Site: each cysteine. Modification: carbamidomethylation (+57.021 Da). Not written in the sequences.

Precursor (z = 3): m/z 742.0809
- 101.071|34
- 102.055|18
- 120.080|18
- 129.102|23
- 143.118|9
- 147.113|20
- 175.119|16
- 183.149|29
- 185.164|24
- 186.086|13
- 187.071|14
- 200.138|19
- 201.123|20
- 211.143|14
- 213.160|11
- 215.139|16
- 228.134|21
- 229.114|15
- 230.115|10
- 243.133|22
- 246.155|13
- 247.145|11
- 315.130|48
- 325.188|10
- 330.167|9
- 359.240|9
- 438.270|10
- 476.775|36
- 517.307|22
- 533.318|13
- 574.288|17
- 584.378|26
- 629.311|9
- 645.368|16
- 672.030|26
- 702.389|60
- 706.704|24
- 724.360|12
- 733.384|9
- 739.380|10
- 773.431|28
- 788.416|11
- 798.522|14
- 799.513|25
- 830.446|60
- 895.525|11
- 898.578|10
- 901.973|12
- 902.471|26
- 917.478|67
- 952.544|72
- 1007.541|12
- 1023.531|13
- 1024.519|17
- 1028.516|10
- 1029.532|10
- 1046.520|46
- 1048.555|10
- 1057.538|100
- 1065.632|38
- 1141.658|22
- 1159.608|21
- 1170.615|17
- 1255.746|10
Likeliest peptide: IPASITLAQGLLESGAGQSALAR
Estimated confidence: 0.99
Alternatives: none
Explained intensity: 45%; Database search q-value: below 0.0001; Precursor neutral mass: 2223.221 Da; Residues the ladder does not order: I1-P2, A3-Q9, S19-A20
Assignments:
175.119 y1
246.155 y2
359.240 y3
517.307 y5
645.368 y6
702.389 y7
773.431 y8
830.446 y9
917.478 y10
1046.520 y11
1159.608 y12
1007.541 y21++
672.030 y21+++
211.143 b2
895.525 b9
952.544 b10
1065.632 b11
1028.516 y11-H2O
183.149 a2
186.086 internal GAG
330.167 internal LES
101.071 Imm-Q
102.055 Imm-E

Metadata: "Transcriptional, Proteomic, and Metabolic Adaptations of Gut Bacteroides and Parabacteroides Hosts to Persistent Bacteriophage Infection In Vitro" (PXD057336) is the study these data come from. Digestion of the proteins employed trypsin. Fragmentation by HCD; spectra measured on Orbitrap Exploris 480.